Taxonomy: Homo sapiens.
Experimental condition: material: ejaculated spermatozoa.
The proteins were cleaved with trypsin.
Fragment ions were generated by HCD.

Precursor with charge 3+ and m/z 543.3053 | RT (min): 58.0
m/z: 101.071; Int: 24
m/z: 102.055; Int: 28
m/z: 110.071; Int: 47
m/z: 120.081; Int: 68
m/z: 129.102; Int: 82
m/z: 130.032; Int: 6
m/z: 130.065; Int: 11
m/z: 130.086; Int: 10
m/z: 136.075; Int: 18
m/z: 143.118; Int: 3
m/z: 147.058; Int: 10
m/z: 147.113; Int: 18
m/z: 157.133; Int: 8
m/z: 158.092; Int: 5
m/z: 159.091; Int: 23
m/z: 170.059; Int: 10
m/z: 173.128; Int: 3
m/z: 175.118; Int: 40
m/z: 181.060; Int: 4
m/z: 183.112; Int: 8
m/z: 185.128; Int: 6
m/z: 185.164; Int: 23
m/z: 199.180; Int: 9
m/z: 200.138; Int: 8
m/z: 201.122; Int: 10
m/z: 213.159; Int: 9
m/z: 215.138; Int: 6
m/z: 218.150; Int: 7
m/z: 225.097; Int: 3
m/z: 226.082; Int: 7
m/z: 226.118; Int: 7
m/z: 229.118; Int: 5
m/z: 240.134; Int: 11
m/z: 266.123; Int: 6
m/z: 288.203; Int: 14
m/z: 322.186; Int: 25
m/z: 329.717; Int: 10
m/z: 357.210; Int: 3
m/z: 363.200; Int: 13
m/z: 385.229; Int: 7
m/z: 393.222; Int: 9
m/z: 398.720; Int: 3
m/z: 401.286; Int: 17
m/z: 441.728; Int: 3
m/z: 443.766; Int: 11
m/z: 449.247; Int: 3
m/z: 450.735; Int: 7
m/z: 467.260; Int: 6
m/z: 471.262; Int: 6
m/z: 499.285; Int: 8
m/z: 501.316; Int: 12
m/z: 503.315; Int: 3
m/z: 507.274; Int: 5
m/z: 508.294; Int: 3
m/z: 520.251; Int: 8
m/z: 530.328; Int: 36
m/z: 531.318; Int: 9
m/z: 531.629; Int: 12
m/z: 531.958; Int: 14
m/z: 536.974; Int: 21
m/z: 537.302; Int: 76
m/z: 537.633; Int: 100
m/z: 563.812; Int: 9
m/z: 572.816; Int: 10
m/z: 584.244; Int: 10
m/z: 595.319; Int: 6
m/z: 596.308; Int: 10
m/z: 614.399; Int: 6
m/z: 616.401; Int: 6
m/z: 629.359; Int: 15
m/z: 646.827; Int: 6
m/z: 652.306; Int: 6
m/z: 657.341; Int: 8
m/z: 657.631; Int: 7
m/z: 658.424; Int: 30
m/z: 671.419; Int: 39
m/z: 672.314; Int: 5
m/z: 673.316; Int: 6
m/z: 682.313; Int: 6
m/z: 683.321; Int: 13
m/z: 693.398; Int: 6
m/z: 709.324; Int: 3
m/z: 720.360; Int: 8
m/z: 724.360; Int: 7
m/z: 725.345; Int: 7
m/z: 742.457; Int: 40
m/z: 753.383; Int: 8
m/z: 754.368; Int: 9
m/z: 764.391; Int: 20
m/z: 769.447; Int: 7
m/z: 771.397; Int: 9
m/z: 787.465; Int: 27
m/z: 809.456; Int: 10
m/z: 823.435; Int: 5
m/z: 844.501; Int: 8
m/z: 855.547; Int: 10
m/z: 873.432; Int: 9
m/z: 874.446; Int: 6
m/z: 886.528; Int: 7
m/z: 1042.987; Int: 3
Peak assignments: 175.118 (y1 +R) | 288.203 (y2 +L) | 401.286 (y3 +L) | 530.328 (y4 +E) | 658.424 (y5 +K) | 329.717 (y5++) | 787.465 (y6 +E) | 886.528 (y7 +V) | 443.766 (y7++) | 508.294 (y8++ +Q[Deamidated]) | 572.816 (y9++ +E) | 629.359 (y10++ +L) | 693.398 (y11++ +K) | 158.092 (y1-NH3) | 769.447 (y6-H2O) | 385.229 (y6-H2O++) | 499.285 (y8-H2O++) | 563.812 (y9-H2O++) | 225.097 (b2-H2O) | 226.082 (b2-NH3) | 467.260 (b4-NH3) | 595.319 (b5-H2O) | 596.308 (b5-NH3) | 724.360 (b6-H2O) | 725.345 (b6-NH3) | 823.435 (b7-H2O) | 101.071 (a1) | 537.302 (precursor-H2O+++) | 537.633 (precursor-NH3+++) | 357.210 (internal-VEK) | 102.055 (immonium E)
Top candidate: QNKLEQ[Deamidated]VEKELLR - 0.99
PTMs: deamidation on Q6 | Matched intensity: 39% | Backbone bonds with an ion: 11 of 12 | Organism: Homo sapiens | Neutral mass: 1626.894 Da | Stretches of unproven order: Q1-N2